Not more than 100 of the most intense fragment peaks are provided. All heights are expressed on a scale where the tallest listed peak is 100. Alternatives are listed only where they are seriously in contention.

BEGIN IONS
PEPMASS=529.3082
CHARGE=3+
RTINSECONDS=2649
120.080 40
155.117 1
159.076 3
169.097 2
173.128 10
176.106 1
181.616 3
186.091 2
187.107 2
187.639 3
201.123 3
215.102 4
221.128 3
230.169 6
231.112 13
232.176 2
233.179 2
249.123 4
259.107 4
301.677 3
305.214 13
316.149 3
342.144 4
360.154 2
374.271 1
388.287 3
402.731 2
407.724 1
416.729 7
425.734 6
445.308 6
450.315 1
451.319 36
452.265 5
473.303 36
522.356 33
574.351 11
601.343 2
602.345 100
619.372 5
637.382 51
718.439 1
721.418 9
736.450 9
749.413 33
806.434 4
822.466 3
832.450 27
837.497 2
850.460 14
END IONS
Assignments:
y1	451.319
y2	522.356
y3	637.382
y4	736.450
y5	837.497
b2	473.303
b3	602.345
b4	749.413
b5	850.460
y3-H2O	619.372
y4-H2O	718.439
b5-H2O	832.450
a1	374.271
a2	445.308
a3	574.351
a4	721.418
a5	822.466
int. TV-CO	173.128
int. VD-CO	187.107
int. TV	201.123
int. VD	215.102
int. FT-CO	221.128
int. FT-H2O	231.112
int. FT	249.123
int. TVD	316.149
imm. F	120.080
tag ion	305.214
First choice: (tmtpro)-PAEFTVDAK(tmtpro)
Estimated confidence: very high
Precursor mass error: +1.2 ppm | Explained intensity: 87% | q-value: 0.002 | Protein match: Filamin-A (FLNA, P21333) | Measured neutral mass: 1584.903 Da | Residues whose order the peaks leave open: P1-A2

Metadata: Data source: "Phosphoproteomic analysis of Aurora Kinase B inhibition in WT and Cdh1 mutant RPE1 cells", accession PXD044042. Sampled organism(s): Homo sapiens. Conditions of this sample: strain: RPE1; material: cells; tmt mix: wild type and Cdh1 mutant, barasertib and untreated. Digestion: trypsin. Instrument: Orbitrap Eclipse, HCD.